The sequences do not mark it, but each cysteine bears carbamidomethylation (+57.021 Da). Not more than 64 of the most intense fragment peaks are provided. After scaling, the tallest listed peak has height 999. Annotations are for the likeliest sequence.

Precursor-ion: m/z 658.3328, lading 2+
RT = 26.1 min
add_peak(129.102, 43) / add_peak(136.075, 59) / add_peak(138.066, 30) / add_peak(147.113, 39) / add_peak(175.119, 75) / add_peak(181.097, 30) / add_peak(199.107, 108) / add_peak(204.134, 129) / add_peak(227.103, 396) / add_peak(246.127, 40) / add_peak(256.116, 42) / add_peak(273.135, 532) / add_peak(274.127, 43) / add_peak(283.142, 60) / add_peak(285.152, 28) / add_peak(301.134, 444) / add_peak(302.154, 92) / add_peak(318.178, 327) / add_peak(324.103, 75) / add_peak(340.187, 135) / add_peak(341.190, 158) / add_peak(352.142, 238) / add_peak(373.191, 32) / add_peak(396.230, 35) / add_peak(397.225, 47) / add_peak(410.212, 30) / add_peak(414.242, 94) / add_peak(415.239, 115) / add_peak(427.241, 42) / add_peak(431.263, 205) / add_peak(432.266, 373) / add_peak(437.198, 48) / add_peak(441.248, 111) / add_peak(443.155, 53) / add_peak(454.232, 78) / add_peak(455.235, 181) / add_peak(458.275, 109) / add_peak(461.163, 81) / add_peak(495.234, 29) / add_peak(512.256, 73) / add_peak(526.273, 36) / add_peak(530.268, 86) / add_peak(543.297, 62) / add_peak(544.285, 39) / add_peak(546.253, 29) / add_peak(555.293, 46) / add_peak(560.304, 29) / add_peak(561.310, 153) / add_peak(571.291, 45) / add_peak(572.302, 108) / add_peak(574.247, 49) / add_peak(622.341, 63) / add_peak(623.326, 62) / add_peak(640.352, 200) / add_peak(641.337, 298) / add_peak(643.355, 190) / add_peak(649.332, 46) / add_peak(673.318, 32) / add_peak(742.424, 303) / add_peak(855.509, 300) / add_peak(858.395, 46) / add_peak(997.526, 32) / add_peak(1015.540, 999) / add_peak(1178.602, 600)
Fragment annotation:
immonium Y 136.075
y1 175.119
a2 273.135
ANP internal 283.142
b2 301.134
YC internal 324.103
CIV internal 373.191
y4-NH3 441.248
b3-H2O 443.155
y4 458.275
b3 461.163
a4 546.253
y5-NH3 555.293
b4 574.247
y6 643.355
precursor-H2O^2 649.332
b5 673.318
y7 742.424
y8 855.509
b7 858.395
y9-H2O 997.526
y9 1015.540
y10 1178.602
Proposed sequence: HYCIVANPVSR - very high, 99%
Modifications: only the fixed ones
Monoisotopic mass: 1314.6503 Da
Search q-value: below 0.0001
From protein: Major vault protein (Mvp, Q9EQK5)
Position in protein: 57-67
Residues the ladder does not order: A6-N7, P8-S10

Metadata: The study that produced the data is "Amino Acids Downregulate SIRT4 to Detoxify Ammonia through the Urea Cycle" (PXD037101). Sample organism: Mus musculus. Experimental condition: material: liver; extract: carbamyl-lysine peptide immunoenrichment. The digesting enzyme was trypsin. Mass spectrometer: Orbitrap Fusion Lumos. Fragmentation method: HCD.